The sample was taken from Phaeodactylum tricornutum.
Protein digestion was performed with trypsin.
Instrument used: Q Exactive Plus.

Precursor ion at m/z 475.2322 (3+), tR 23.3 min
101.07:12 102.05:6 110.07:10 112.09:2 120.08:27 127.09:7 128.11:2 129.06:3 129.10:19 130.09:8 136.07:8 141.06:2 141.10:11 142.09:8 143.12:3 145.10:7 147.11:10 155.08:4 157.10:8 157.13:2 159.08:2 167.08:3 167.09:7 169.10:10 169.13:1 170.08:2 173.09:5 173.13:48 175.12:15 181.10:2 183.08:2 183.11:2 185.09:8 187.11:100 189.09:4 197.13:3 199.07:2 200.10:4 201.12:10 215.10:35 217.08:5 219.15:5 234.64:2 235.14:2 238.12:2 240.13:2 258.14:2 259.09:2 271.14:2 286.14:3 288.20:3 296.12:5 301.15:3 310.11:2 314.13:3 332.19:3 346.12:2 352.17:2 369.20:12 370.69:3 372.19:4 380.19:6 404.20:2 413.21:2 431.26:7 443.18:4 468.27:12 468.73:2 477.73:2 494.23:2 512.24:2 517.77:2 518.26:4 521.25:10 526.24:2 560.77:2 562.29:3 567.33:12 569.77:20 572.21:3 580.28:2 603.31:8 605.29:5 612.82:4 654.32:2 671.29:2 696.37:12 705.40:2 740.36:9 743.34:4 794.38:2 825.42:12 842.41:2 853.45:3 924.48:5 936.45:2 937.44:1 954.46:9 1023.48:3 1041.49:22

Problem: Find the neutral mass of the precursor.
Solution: 1422.675 Da, the result of (m/z minus 1.00728) times 3.

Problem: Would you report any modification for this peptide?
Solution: Yes, the peptide has carbamidomethylation on H11.

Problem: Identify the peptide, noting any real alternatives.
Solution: DVAPSEEEVVH(+57.02)R (0.90)

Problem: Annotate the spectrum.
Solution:
* 175.12 = y_1+
* 369.20 = y_2+
* 468.27 = y_3+
* 234.64 = y_3++
* 567.33 = y_4+
* 696.37 = y_5+
* 825.42 = y_6+
* 413.21 = y_6++
* 954.46 = y_7+
* 477.73 = y_7++
* 1041.49 = y_8+
* 521.25 = y_8++
* 569.77 = y_9++
* 380.19 = y_9+++
* 605.29 = y_10++
* 215.10 = b_2+
* 286.14 = b_3+
* 352.17 = y_2-NH3+
* 404.20 = y_6-H2O++
* 936.45 = y_7-H2O+
* 937.44 = y_7-NH3+
* 468.73 = y_7-H2O++
* 1023.48 = y_8-H2O+
* 512.24 = y_8-H2O++
* 560.77 = y_9-H2O++
* 187.11 = a_2+
* 258.14 = a_3+
* 141.10 = internal-AP-CO
* 157.10 = internal-PS-CO
* 167.08 = internal-PS-H2O
* 169.10 = internal-AP
* 185.09 = internal-PS
* 189.09 = internal-SE-CO
* 199.07 = internal-SE-H2O
* 217.08 = internal-SE
* 259.09 = internal-EE
* 296.12 = internal-PSE-H2O
* 314.13 = internal-PSE
* 346.12 = internal-SEE
* 443.18 = internal-PSEE
* 572.21 = internal-PSEEE
* 102.05 = Imm-E
* 110.07 = Imm-H
* 112.09 = Imm-R-NH3